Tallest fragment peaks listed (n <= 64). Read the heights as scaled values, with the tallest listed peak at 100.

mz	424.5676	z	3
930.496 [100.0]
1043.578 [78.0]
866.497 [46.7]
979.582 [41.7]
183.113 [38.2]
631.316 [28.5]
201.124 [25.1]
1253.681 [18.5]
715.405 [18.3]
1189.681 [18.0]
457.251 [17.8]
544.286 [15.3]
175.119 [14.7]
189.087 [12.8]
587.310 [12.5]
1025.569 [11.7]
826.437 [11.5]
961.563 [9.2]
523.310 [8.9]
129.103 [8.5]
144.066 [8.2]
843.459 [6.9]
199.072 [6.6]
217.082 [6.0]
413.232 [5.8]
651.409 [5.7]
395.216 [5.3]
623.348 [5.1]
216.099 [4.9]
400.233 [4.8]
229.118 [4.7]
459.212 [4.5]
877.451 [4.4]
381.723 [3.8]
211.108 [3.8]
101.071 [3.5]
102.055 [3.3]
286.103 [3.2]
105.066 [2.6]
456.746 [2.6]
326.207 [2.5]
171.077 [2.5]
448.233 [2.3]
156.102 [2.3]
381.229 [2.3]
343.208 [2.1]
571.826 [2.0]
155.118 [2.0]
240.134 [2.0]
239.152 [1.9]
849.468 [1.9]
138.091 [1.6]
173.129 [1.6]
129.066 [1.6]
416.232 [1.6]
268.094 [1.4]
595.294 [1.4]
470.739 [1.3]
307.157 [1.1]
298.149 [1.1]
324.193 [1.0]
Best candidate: EVLSQKKM(ox)HR, 0.99
PTMs: oxidation on M8; Matched intensity: 62%; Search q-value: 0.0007; Protein match: Filamin-A (FLNA, P21333); Position in protein: 82-91; Residues the ladder does not order: M8-H9
Fragment annotation:
y1: 175.119
y3: 459.212
y4: 587.310
y5: 715.405
y6: 843.459
y7: 930.496
y8: 1043.578
y9^2: 571.826
b2: 229.118
y3-64: 395.216
y4-64: 523.310
y5-64: 651.409
y6-17: 826.437
y7-64: 866.497
y7-18^2: 456.746
y8-64: 979.582
y8-18: 1025.569
b2-18: 211.108
b3-18: 324.193
a1: 102.055
a2: 201.124
internal SQ: 216.099
imm. Q: 101.071

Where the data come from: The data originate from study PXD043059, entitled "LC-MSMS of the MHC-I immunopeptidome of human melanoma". Derived from Homo sapiens. Prep note: protease digestion skipped. Instrument = orbitrap.